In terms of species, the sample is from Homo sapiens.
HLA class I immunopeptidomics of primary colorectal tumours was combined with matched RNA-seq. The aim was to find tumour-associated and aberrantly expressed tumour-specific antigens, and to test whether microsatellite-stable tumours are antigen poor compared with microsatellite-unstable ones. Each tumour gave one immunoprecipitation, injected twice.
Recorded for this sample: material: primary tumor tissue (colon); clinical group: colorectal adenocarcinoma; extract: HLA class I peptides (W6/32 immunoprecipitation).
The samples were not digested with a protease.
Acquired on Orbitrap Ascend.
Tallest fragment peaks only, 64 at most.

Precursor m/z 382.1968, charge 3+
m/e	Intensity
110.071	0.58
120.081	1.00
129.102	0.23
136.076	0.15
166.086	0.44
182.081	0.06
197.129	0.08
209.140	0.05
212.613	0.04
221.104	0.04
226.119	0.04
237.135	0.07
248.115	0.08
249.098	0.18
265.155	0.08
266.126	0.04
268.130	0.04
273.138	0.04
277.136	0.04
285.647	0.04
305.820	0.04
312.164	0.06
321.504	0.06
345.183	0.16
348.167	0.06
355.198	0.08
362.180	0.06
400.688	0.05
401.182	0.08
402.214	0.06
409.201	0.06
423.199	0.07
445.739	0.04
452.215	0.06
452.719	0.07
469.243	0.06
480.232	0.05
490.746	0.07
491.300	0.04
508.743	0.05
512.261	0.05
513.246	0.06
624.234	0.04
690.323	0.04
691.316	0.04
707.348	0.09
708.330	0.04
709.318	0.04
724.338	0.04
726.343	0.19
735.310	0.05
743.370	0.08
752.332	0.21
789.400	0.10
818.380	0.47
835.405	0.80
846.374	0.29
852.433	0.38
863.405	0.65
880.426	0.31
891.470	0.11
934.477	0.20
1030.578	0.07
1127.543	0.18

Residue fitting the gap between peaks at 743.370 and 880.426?
The peaks are 137.056 apart, matching histidine (H) with residue mass 137.059.

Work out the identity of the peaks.
y1 +F 166.086 | y2 +V 265.155 | y3 +H 402.214 | y8(2+) 508.743 | b2(2+) +KK 129.102 | b6 743.370 | b7 +H 880.426 | y4-H2O 512.261 | y4-NH3 513.246 | b3-NH3 355.198 | b4-NH3 469.243 | b6-NH3 726.343 | b7-NH3 863.405 | a7 852.433 | internal HV-CO 209.140 | internal HV 237.135 | internal QH 266.126 | immonium H 110.071 | immonium F 120.081

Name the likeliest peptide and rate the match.
KKDNEQHVF (99%)

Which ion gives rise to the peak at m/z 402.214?
m/z 402.214 is y3: the last 3 residues (HVF), charge 1+.

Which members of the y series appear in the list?
y1, y2, y3 and y8.

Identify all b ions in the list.
b2, b6 and b7.

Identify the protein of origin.
Complement factor B (CFB, P00751), residues 445 to 453.